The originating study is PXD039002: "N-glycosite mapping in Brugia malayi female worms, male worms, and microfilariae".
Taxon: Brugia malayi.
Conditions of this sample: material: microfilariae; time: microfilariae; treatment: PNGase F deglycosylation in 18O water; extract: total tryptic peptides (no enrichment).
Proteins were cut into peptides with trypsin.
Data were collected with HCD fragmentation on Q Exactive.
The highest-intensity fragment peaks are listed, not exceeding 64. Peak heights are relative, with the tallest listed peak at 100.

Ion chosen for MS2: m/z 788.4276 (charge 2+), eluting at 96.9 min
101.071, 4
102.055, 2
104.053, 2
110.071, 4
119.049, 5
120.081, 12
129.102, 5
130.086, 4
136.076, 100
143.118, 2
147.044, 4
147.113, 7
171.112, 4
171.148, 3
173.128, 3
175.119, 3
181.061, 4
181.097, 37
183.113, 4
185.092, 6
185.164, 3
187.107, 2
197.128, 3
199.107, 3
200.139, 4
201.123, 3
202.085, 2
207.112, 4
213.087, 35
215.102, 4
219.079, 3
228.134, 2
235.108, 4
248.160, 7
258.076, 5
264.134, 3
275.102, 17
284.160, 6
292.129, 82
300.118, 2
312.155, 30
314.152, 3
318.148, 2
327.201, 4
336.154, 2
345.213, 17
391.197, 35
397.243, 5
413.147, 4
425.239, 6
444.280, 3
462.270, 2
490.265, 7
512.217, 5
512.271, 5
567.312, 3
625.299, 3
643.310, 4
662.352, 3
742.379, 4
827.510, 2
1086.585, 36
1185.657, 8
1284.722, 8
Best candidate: YQVVPDVISMVPTK
Confidence: 0.99
Other contenders: none found
Modifications: none; Elemental formula: C72H118N16O21S; Mass error: +1.8 ppm; Matched intensity: 84%; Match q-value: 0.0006; Taxon: Brugia malayi; Stretches of unproven order: Y1-Q2, P5-I8, S9-M10
Annotated peaks: 147.11 y1; 248.16 y2; 345.21 y3; 444.28 y4; 662.35 y6; 1086.59 y10; 1185.66 y11; 1284.72 y12; 292.13 b2; 391.20 b3; 490.27 b4; 129.10 y1-H2O; 130.09 y1-NH3; 327.20 y3-H2O; 275.10 b2-NH3; 264.13 a2; 462.27 a4; 171.11 internal PT-CO; 173.13 internal IS-CO; 181.10 internal PT-H2O; 183.11 internal IS-H2O; 185.09 internal PD-CO; 187.11 internal DV-CO; 197.13 internal VP; 199.11 internal PT; 200.14 internal QV-CO; 201.12 internal IS; 213.09 internal PD; 215.10 internal DV; 219.08 internal SM; 228.13 internal QV; 312.16 internal VPD; 318.15 internal SMV; 425.24 internal PDVI; 512.27 internal PDVIS; 643.31 internal PDVISM; 101.07 imm Q; 104.05 imm M; 136.08 imm Y